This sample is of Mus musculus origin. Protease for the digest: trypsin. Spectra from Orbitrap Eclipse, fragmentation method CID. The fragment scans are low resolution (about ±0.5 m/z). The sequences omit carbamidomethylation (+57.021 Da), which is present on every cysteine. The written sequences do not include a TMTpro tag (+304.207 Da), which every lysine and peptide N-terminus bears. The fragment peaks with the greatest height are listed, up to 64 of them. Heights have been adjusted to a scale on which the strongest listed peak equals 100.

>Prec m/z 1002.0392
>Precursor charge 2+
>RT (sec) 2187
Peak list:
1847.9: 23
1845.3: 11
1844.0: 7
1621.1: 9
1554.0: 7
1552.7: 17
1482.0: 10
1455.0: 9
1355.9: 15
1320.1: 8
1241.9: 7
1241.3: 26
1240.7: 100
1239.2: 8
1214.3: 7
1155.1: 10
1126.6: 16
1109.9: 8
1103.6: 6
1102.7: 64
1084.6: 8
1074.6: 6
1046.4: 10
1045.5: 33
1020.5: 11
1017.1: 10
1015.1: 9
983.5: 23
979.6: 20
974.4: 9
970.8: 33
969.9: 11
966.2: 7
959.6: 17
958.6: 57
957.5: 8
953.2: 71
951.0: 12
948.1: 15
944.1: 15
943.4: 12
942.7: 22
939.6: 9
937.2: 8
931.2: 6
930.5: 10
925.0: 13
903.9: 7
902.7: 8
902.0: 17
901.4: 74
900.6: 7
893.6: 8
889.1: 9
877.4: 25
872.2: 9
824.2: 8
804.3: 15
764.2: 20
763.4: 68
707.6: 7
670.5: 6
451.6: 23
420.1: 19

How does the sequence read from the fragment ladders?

Neutral precursor mass: 2002.064 Da, from m/z 1002.0392 at charge 2+.

y-ion series, C-terminus onward, starting at 19.018 (water plus a proton):
y(n) 707.6: +688.6 = residues left unassigned
y(n) 804.3: +96.7 = P
y(n) 901.4: +97.1 = P
y(n) 958.6: +57.2 = G
y(n) 1126.6: +168.0 = tentatively A + P, order unknown
y(n) 1240.7: +114.1 = tentatively N, or G + G
y(n) 1355.9: +115.2 = D
y(n) 1455.0: +99.1 = V
Beyond the last y ion, up to the whole peptide (MH+): 548.1 = tentatively D + E, or F + P, or L/I + M, or M(+15.99) + P, after taking off the terminal +304.21, order unknown

b ladder, read from the N-terminal end, beginning with a proton (1.007):
b1 420.1: +419.1 = D with the terminal +304.21
b(n) 763.4: +343.3 = residues left unassigned
b(n) 877.4: +114.0 = tentatively N, or G + G
b(n) 974.4: +97.0 = P
b(n) 1045.5: +71.1 = A
b(n) 1102.7: +57.2 = G
b(n) 1552.7: +450.0 = residues left unassigned
MH+ - H2O - last b ion: 432.4 = K(+304.21)

Joining the ladders at b 420.1 and y 1455.0: 129.0 = E
Joining the ladders at b 1552.7 and y 707.6: 256.2 = tentatively Q + Q

Partial sequence: DEVD<114.0>PAGPP<256.2>K.

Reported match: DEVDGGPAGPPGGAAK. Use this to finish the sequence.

The gap of 114.0 is GG, calculated 114.043.
The gap of 256.2 is GGAA, calculated 256.117.
Its calculated mass is 2002.062 Da, and the precursor gives 2002.064.

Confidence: 99%
Identified fragments:
mz,ion
707.6,y5
804.3,y6
901.4,y7
958.6,y8
1126.6,y10
1240.7,y12
1355.9,y13
1455.0,y14
420.1,b1
763.4,b4
877.4,b6
974.4,b7
1045.5,b8
1102.7,b9
1552.7,b15
957.5,b7-NH3
1084.6,b9-H2O
1074.6,a9
959.6,y8+i
1046.4,b8+i
1103.6,b9+i